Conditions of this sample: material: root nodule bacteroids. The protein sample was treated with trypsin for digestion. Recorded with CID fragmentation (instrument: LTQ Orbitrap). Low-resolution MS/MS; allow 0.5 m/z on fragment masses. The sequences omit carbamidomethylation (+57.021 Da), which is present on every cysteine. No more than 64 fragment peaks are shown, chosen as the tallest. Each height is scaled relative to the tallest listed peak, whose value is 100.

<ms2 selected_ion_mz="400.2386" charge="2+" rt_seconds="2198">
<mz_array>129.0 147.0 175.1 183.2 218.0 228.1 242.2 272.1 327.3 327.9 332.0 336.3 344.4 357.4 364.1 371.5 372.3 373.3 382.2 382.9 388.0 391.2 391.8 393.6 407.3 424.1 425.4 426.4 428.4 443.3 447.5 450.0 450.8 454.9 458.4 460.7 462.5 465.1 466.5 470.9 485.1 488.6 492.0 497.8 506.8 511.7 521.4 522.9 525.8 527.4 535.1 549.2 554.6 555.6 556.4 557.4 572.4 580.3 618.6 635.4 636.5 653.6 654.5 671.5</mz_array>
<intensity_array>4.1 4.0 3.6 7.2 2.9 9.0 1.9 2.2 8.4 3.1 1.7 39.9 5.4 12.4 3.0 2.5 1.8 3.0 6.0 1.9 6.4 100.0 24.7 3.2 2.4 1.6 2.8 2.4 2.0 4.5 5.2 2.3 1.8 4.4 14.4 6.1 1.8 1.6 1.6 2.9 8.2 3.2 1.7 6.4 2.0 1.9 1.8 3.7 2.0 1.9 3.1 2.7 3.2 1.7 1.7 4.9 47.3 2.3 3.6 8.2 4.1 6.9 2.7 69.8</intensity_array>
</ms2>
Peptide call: GAVNTPIK (99%)
Mods: none
Formula: C35H62N10O11
Calculated monoisotopic mass: 798.4600 Da
Error: +3.4 ppm
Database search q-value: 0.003
Precursor neutral mass: 798.463 Da
Order not fixed by the main ion series: G1-A2, P6-K8
Fragment annotation: 228.1 [b3]; 327.3 [y6-H2O 2+]; 336.3 [y6 2+]; 357.4 [y3]; 391.2 [precursor-H2O 2+]; 425.4 [b5-H2O]; 443.3 [b5]; 458.4 [y4]; 572.4 [y5]; 635.4 [b7-H2O]; 671.5 [y6]